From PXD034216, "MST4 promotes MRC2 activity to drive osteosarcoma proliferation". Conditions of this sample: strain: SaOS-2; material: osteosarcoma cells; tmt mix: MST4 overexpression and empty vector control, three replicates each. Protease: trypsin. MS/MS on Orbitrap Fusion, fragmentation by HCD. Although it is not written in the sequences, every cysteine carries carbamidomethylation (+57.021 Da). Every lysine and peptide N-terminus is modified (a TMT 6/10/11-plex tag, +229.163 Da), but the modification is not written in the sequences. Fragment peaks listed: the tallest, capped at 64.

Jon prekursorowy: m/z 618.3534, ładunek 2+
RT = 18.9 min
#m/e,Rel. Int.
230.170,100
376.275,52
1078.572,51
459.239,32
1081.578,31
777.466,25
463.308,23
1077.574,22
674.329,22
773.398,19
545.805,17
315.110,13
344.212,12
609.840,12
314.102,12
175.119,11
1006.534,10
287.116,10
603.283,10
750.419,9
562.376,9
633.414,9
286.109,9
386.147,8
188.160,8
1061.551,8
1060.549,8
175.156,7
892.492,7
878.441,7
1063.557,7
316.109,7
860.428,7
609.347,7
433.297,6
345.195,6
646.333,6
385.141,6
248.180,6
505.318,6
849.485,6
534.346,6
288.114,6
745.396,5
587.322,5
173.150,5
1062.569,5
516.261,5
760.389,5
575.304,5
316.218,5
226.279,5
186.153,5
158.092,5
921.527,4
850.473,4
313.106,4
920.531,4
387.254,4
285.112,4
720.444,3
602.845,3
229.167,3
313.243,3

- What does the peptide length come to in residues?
  Number of residues: 8.

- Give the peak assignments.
  230.170,tag ion
376.275,y1
459.239,b2
777.466,y6
463.308,y2
674.329,b5
773.398,b6
344.212,b1
609.840,prec-NH3 2+
562.376,y3
633.414,y4
892.492,y7
860.428,b7
609.347,prec-H2O 2+
646.333,a5
516.261,b3
316.218,a1
720.444,y5

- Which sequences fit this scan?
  {"NDGSAVSK": "very high, 99%"}

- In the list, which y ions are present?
  y1, y2, y3, y4, y5, y6 and y7.

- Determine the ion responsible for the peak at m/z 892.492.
  m/z 892.492 = y7; the last 7 residues (DGSAVSK), charge 1+.